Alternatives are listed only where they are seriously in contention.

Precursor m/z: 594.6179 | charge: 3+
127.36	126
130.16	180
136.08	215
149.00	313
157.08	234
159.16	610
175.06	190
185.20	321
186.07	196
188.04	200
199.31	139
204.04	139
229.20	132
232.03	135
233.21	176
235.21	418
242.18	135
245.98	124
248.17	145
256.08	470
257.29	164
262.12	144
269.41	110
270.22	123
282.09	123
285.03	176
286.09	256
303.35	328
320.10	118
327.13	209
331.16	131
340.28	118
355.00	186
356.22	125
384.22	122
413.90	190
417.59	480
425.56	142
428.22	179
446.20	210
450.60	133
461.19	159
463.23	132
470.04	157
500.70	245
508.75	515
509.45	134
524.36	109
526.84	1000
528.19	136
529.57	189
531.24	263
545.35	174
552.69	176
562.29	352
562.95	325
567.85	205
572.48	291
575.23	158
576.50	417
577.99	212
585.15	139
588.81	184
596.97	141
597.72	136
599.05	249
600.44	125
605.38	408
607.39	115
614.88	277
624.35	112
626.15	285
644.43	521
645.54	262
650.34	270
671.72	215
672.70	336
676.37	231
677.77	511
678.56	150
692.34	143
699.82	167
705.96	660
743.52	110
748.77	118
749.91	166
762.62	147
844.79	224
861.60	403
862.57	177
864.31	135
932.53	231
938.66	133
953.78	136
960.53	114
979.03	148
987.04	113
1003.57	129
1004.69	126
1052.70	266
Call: AGLWC(cam)AAPENHEALSR (99%)
Molecular formula: C76H116N24O24S; Share of listed intensity explained: 16%; Cleavages seen: 8 of 15; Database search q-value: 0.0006; Protein: Putative nitrate transporter component, nrtA (TK0001_0815, A0A2N9AJ77); Protein positions: 233-248; Species: Methylorubrum extorquens; Observed mass: 1780.832 Da
Assignments:
m/z 159.16: immonium W
m/z 175.06: y1
m/z 242.18: b3
m/z 262.12: y2
m/z 428.22: b4
m/z 446.20: y4
m/z 526.84: y9²⁺
m/z 562.29: y10²⁺
m/z 575.23: y5
m/z 677.77: y12²⁺

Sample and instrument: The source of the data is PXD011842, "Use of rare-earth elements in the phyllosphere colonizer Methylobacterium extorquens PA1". Source organism: Methylorubrum extorquens PA1. Sample conditions: strain: PA1; material: bacterial cells. The protein sample was treated with trypsin for digestion. Instrument: Orbitrap Fusion, HCD. MS2 resolution: low (0.5 m/z tolerance).